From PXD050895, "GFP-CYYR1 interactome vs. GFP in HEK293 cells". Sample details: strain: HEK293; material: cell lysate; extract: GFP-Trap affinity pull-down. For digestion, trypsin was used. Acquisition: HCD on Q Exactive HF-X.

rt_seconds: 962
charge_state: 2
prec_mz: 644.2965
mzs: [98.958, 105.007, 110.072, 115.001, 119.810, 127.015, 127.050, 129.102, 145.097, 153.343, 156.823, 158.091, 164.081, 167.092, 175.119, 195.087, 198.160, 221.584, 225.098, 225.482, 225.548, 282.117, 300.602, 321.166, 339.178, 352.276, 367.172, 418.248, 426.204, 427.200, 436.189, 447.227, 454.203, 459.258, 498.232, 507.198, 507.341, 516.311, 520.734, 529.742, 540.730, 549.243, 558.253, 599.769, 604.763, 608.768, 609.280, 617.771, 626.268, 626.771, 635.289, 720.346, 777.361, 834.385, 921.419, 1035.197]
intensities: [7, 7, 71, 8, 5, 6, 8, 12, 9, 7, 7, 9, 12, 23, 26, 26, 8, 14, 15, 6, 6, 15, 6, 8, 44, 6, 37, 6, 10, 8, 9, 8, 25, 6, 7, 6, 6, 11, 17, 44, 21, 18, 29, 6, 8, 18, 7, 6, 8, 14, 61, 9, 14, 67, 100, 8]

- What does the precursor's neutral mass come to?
  1286.578 Da, calculated as (m/z − 1.00728) × 2.

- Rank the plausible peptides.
    ATGHSGGGCISQGR	very strong, 99%

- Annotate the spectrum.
  H immonium 110.072, a2 145.097, y1-NH3 158.091, int(GH-CO) 167.092, y1 175.119, int(GH) 195.087, int(HS) 225.098, int(GHS) 282.117, a4 339.178, b4 367.172, b5-H2O 436.189, y4 447.227, b5 454.203, y11-H2O 2+ 520.734, y11 2+ 529.742, y12-H2O 2+ 549.243, y12 2+ 558.253, y13-H2O 2+ 599.769, parent-H2O 2+ 635.289, y7 720.346, y8 777.361, y9 834.385, y10 921.419